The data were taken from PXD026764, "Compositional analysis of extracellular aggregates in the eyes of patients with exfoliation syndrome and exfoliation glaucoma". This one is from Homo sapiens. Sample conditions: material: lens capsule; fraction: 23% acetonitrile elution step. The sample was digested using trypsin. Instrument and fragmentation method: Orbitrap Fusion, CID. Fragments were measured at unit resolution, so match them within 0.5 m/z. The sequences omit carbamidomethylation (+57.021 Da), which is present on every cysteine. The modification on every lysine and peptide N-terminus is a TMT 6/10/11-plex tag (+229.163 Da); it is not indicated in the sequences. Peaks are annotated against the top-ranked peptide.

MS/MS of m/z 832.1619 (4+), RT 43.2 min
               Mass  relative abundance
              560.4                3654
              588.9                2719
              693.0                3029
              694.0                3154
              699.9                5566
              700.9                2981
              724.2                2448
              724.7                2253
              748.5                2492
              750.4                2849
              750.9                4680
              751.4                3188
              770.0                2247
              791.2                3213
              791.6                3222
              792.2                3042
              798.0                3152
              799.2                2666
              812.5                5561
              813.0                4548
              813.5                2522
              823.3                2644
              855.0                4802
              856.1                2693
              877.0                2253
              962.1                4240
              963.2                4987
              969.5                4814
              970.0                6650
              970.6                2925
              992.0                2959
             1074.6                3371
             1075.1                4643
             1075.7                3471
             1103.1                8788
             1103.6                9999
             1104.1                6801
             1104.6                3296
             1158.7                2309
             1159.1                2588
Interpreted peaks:
m/z 813.0: y_17++
m/z 970.0: y_20++
m/z 1075.1: y_22++
m/z 1103.6: y_23++
m/z 1158.7: y_24-H2O++
What it could be: {"GDEGPIGHQGPIGQEGAPGRP[Oxidation]GSP[Oxidation]GLP[Oxidation]GMP[Oxidation]GR": "less likely, 5%", "GDEGPIGHQGPIGQEGAP[Oxidation]GRPGSP[Oxidation]GLP[Oxidation]GMP[Oxidation]GR": "less likely, 5%", "GDEGPIGHQGPIGQEGAP[Oxidation]GRP[Oxidation]GSPGLP[Oxidation]GMP[Oxidation]GR": "less likely, 5%", "GDEGPIGHQGPIGQEGAP[Oxidation]GRP[Oxidation]GSP[Oxidation]GLP[Oxidation]GMPGR": "less likely, 5%"}